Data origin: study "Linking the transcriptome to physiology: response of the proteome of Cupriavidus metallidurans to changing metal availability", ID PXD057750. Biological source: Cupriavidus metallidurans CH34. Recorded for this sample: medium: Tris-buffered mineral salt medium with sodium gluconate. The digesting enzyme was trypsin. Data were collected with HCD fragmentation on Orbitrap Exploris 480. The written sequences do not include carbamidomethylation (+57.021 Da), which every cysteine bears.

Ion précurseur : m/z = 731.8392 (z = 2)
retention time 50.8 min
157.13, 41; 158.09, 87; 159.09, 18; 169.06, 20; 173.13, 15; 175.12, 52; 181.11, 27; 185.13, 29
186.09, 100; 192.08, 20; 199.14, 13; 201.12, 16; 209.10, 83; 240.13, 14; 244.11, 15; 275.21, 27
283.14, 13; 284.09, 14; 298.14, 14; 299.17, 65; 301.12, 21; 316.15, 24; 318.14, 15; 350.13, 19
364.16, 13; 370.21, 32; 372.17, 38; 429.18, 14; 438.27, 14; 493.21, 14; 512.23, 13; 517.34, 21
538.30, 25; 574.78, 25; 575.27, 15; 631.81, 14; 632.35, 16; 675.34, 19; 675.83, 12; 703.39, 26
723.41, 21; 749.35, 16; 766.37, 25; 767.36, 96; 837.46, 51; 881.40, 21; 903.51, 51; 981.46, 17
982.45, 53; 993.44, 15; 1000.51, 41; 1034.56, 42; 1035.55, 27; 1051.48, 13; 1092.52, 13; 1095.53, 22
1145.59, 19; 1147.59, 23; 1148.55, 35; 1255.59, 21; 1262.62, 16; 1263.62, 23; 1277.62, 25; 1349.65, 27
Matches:
  WGAPGENQVYADR (prob. 0.90)
Formula: C64H91N19O21 | Intensity explained: 14% | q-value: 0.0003 | From protein: Penicillin amidase (Peptidase S45) (Rmet_5635, Q1LBI2) | Measured neutral mass: 1461.664 Da | Stretches of unproven order: W1-G2, G5-D12
Fragment matches:
175.12: y1+
1051.48: y9+
1148.55: y10+
574.78: y10++
244.11: b2+
158.09: y1-NH3+
159.09: W immonium